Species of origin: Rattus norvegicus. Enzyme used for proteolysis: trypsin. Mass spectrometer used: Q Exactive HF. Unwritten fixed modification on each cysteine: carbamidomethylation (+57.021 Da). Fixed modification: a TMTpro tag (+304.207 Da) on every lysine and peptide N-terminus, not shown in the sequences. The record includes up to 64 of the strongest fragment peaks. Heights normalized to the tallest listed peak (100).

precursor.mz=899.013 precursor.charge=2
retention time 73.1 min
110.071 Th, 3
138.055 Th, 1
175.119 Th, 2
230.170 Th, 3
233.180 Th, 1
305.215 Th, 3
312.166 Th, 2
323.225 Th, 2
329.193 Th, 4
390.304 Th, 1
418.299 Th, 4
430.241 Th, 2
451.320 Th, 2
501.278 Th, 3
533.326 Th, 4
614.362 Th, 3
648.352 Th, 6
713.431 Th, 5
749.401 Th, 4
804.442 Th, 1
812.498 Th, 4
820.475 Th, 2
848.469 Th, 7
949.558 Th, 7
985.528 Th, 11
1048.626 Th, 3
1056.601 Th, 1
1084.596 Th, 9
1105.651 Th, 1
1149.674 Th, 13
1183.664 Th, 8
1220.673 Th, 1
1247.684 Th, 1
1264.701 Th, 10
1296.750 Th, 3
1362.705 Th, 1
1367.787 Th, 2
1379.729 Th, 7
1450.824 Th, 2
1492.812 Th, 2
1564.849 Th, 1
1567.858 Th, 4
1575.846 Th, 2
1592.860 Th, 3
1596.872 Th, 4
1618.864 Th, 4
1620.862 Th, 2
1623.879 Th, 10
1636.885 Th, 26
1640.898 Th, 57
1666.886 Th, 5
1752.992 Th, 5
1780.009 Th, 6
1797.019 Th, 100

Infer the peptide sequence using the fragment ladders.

With a charge of 2+, the precursor at m/z 899.013 amounts to 1796.011 Da as a neutral molecule.

y ions read from the C-terminal end; the starting point is water plus a proton (19.018):
y1 175.119: +156.101 = R
y3 329.193: +154.074 = possibly G + P (order not shown)
y4 430.241: +101.048 = T
y5 501.278: +71.037 = A
y6 614.362: +113.084 = L/I
y7 713.431: +99.069 = V
y8 812.498: +99.067 = V
y9 949.558: +137.060 = H
y10 1048.626: +99.068 = V
y11 1149.674: +101.048 = T
y12 1264.701: +115.027 = D
y13 1379.729: +115.028 = D
From the end of the y ladder to the whole peptide (MH+): 417.29 = L/I with the terminal +304.21

The b series is read from the N-terminus and starts from a proton (1.007):
b1 418.299: +417.292 = L/I with the terminal +304.21
b2 533.326: +115.027 = D
b3 648.352: +115.026 = D
b4 749.401: +101.049 = T
b5 848.469: +99.068 = V
b6 985.528: +137.059 = H
b7 1084.596: +99.068 = V
b8 1183.664: +99.068 = V
b9 1296.750: +113.086 = L/I
b10 1367.787: +71.037 = A

That gives LDDTVHVVLAT{154.074}R; these steps do not settle the rest. L is written for L/I.

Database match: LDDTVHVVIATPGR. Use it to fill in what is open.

The gap of 154.074 is PG, calculated 154.074.
Calculated mass 1796.012 Da; observed 1796.011 Da.

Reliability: 0.99
Fragment matches:
parent: 1797.019
y11: 1149.674
b6: 985.528
y12: 1264.701
b7: 1084.596
b8: 1183.664
y13: 1379.729
b5: 848.469
y9: 949.558
b3: 648.352
y7: 713.431
b1: 418.299
b2: 533.326
y3: 329.193
b4: 749.401
y8: 812.498
imm(H): 110.071
b9: 1296.750
whole tag: 305.215
y6: 614.362
y5: 501.278
y10: 1048.626
b10: 1367.787
y1: 175.119
y3-17: 312.166
b11-18: 1450.824
y4: 430.241
a5: 820.475
a1: 390.304
y12-17: 1247.684
y13-17: 1362.705
a7: 1056.601